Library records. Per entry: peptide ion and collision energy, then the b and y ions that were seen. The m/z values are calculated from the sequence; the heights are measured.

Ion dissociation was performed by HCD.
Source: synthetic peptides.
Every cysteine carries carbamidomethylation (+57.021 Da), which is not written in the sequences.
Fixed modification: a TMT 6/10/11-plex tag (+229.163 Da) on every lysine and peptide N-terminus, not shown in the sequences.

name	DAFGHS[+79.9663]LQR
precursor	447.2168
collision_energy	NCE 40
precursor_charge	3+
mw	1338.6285
Ion m/z, Height, Ion
175.119, 579, y1
303.178, 160, y2
345.197, 579, b1
360.663, 80, y5^2
379.195, 100, b5^2
389.174, 30, y6^2
416.234, 969, b2
462.694, 30, b6^2
563.303, 549, b3
583.260, 50, y4
620.324, 999, b4
END

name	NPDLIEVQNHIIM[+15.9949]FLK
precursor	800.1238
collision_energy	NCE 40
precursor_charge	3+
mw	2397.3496
Ion m/z, Height, Ion
344.213, 689, b1
376.276, 849, y1
392.235, 90, y4^2
441.266, 60, b2
489.360, 410, y2
556.293, 819, b3
573.849, 10, y7^2
636.428, 450, y3
669.377, 899, b4
695.370, 200, b10^2
751.912, 30, b11^2
782.461, 649, b5
783.464, 370, y4
808.454, 20, b12^2
896.548, 100, y5
911.504, 999, b6
1009.632, 40, y6
1010.572, 410, b7
1138.631, 240, b8
1252.673, 310, b9
END

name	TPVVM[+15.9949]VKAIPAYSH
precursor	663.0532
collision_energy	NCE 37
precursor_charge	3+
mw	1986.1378
Ion m/z, Height, Ion
156.077, 999, y1
243.109, 450, y2
331.218, 410, b1
406.172, 100, y3
477.209, 30, y4
527.339, 130, b3
574.262, 270, y5
607.858, 10, y9^2
615.388, 120, b7^2
626.407, 130, b4
650.907, 250, b8^2
687.346, 10, y6
707.449, 290, b9^2
773.443, 30, b5
791.494, 70, b11^2
873.025, 30, b12^2
916.541, 20, b13^2
END

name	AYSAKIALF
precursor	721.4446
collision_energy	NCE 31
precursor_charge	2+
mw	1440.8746
Ion m/z, Height, Ion
279.170, 20, y2
301.207, 170, b1
464.271, 90, b2
489.813, 20, y7^2
490.302, 270, b5^2
546.845, 470, b6^2
551.303, 60, b3
582.363, 999, b7^2
622.340, 40, b4
638.905, 729, b8^2
820.549, 20, y5
891.586, 20, y6
978.619, 60, y7
979.598, 30, b5
1092.682, 10, b6
1141.682, 70, y8
END

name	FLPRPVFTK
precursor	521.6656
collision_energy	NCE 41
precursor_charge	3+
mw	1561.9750
Ion m/z, Height, Ion
372.242, 320, b4^2
376.276, 350, y1
377.239, 659, b1
410.760, 50, y5^2
420.768, 10, b5^2
470.303, 30, b6^2
477.323, 470, y2
490.323, 999, b2
537.337, 160, y7^2
543.837, 40, b7^2
593.879, 120, y8^2
624.392, 679, y3
723.460, 160, y4
743.477, 20, b4
820.513, 509, y5
1073.667, 20, y7
1187.714, 20, b8
END

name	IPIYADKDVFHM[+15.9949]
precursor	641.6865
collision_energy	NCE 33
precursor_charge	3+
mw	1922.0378
Ion m/z, Height, Ion
166.053, 70, y1
303.112, 230, y2
343.254, 450, b1
450.181, 70, y3
511.271, 50, y6^2
549.249, 40, y4
553.391, 120, b3
604.303, 10, y8^2
630.392, 60, b7^2
664.276, 10, y5
685.834, 30, y9^2
687.905, 749, b8^2
716.454, 50, b4
737.440, 629, b9^2
787.492, 20, b5
790.903, 170, y11^2
810.974, 999, b10^2
879.503, 50, b11^2
902.518, 90, b6
END